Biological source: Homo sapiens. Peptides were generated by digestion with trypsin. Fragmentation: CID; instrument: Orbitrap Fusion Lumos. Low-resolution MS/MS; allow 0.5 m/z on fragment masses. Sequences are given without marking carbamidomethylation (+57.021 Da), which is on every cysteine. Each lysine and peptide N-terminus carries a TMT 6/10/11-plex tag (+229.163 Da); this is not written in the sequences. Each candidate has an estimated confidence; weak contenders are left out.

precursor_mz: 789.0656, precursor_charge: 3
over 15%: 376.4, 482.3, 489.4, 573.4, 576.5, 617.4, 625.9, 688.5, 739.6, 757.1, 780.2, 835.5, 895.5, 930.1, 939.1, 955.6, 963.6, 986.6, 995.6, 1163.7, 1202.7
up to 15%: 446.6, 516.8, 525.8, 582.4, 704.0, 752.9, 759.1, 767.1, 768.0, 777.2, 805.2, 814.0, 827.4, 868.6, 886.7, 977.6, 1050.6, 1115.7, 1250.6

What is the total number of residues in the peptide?
It has 18 residues.

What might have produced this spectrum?
1. NSSVAM(ox)GASLSCSEYSLK (prob. 99%)

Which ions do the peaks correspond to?
376.4 → y1
482.3 → b8++
489.4 → y2
516.8 → b9-H2O++
525.8 → b9++
573.4 → b10-H2O++
576.5 → y3
582.4 → b10++
617.4 → b4
625.9 → b11++
688.5 → b5
739.6 → y4
757.1 → y12-H2O++
805.2 → b14-H2O++
814.0 → b14++
835.5 → b6
868.6 → y5
886.7 → b15-H2O++
895.5 → b15++
930.1 → b16-H2O++
939.1 → b16++
955.6 → y6
963.6 → b8
986.6 → b17-H2O++
995.6 → b17++
1050.6 → b9
1115.7 → y7
1163.7 → b10
1202.7 → y8
1250.6 → b11

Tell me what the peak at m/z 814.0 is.
At m/z 814.0: b14++, corresponding to the first 14 residues (NSSVAMGASLSCSE), charge 2+.